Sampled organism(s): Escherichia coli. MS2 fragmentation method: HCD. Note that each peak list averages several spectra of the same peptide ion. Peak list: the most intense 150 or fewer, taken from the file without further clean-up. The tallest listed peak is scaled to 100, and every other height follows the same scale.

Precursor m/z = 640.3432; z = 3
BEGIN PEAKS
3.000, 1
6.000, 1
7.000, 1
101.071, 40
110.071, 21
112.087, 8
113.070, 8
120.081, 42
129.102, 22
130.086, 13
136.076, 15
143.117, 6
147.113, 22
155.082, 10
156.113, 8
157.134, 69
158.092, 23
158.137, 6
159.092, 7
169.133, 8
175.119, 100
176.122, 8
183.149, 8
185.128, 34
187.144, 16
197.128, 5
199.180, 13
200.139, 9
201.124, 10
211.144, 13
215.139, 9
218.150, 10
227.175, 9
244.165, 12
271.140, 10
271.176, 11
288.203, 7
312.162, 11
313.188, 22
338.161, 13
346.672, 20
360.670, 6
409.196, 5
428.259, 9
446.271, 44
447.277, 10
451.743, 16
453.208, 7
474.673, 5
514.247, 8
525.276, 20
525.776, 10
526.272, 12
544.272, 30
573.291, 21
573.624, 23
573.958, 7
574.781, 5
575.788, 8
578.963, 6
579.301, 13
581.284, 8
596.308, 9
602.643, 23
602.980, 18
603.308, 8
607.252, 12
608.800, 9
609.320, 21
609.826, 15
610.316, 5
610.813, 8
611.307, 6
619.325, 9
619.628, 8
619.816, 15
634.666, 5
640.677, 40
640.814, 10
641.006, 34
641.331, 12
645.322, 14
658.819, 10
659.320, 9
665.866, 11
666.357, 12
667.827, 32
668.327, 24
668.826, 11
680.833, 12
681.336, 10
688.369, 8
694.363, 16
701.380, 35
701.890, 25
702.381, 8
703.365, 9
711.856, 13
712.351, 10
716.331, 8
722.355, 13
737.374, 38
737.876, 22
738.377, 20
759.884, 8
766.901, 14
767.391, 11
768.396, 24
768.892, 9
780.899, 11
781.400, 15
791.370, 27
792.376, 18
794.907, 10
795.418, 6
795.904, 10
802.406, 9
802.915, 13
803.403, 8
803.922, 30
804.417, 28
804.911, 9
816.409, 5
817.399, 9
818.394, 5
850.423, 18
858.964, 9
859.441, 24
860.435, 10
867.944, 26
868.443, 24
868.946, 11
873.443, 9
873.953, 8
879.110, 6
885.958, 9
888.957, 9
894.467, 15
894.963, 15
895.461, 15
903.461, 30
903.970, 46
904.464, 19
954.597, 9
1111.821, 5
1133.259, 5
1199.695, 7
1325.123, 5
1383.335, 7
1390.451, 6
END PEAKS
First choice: LAQALANPLFPALDSALR with a potassium ion in place of a proton (+37.956 Da) (unlocalised)
Reliability: secure, 99%
From protein: Chromosome partition protein MukE (mukE, P22524); Position in protein: 14-31; Taxon: Escherichia coli
What each peak is:
Imm-Q	101.071
Imm-R-17	112.087
Imm-F	120.081
a2	157.134
y1-17	158.092
a2 iso1	158.137
y1	175.119
y1 iso1	176.122
b2	185.128
internal-AQA	271.140
y2-17	271.176
y2	288.203
b3	313.188
y4-18	428.259
y4	446.271
y4 iso1	447.277
y9^2	514.247
y16^3	578.963
y17^3	602.643
y17^3 iso1	602.980
y17^3 iso2	603.308
y11-18^2	610.316
y11-17^2	610.813
y11-17^2 iso1	611.307
y11^2	619.325
precursor-17^3	634.666
y12-17^2	667.827
y12-17^2 iso1	668.327
y12-17^2 iso2	668.826
y13-17^2	703.365
y13^2	711.856
y13^2 iso1	712.351
y14-17^2	759.884
y14^2	768.396
y14^2 iso1	768.892
y15-18^2	794.907
y15-18^2 iso1	795.418
y15^2	803.922
y15^2 iso1	804.417
y15^2 iso2	804.911
y16-18^2	858.964
y16-17^2	859.441
y16^2	867.944
y16^2 iso1	868.443
y16^2 iso2	868.946
y17-18^2	894.467
y17-18^2 iso1	894.963
y17-18^2 iso2	895.461
y17^2	903.461
y17^2 iso1	903.970
y17^2 iso2	904.464